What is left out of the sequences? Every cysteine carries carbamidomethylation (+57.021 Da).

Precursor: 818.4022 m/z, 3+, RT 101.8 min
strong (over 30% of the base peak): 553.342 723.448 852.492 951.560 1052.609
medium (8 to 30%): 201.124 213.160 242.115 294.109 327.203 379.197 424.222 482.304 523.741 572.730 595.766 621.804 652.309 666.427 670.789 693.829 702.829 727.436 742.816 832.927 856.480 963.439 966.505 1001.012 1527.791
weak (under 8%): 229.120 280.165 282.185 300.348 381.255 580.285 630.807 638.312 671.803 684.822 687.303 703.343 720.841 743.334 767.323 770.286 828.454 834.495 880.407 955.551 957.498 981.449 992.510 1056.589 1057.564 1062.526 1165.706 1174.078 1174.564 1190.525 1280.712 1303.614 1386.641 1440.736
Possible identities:
* SGPIS[Phospho]PGIHSCDLTVEGLATVTR[Label:13C(6)]	99%
Modified residues: phosphorylation on S5 and a heavy SILAC label on R23; Precursor error: +3.4 ppm; Species: Homo sapiens
What each peak is: internal TV (201.124) | internal DL (229.120) | b3 (242.115) | y2 (282.185) | y3 (381.255) | b5-H3PO4 (424.222) | y4 (482.304) | y5 (553.342) | b12-H3PO4(2+) (595.766) | b13-H3PO4(2+) (652.309) | y6 (666.427) | b14-H3PO4(2+) (702.829) | y7 (723.448) | b14-H2O(2+) (742.816) | y15(2+) (832.927) | y8 (852.492) | y9 (951.560) | y18-H2O(2+) (957.498) | y18(2+) (966.505) | y19-H3PO4(2+) (1001.012) | y10 (1052.609) | y20-H3PO4(2+) (1057.564) | b12-H3PO4 (1190.525) | y12 (1280.712) | b13-H3PO4 (1303.614) | y14 (1527.791)

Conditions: Biological source: Homo sapiens. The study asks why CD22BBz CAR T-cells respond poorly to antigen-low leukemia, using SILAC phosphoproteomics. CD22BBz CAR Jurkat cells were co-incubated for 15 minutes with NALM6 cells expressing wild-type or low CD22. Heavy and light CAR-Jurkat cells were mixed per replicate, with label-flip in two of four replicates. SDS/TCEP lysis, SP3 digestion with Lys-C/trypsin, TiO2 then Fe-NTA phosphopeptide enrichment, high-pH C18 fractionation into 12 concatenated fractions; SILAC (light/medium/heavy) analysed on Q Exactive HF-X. Digestion protease: trypsin. MS2 spectra: HCD, acquired on Q Exactive HF-X.